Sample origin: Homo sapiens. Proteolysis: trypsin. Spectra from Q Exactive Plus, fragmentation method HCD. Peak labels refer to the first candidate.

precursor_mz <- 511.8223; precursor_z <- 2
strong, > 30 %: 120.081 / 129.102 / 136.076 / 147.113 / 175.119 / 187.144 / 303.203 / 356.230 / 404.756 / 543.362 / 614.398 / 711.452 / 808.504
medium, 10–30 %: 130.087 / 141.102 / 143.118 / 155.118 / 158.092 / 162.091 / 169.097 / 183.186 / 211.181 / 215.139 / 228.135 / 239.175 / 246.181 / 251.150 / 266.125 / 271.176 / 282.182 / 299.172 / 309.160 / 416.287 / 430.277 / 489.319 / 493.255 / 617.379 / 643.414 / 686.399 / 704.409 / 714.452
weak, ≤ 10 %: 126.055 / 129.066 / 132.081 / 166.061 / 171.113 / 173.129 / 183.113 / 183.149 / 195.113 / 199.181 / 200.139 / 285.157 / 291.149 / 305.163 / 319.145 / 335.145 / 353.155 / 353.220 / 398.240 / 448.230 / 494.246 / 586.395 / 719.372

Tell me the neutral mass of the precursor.
Subtract 1.00728 from the m/z and multiply the result by 2: 1021.630 Da.

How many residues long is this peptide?
A total of 10 residues.

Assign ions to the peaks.
y1: 175.119
y4: 430.277
y5: 543.362
y6: 614.398
y7: 711.452
y7(2+): 356.230
y8: 808.504
y8(2+): 404.756
b2: 215.139
y1-17: 158.092
y2-17: 271.176
a2: 187.144
int. PAL: 282.182
int. PALA: 353.220

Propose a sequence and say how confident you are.
TLPPALAALR
Match confidence: near certain
Close rivals: none found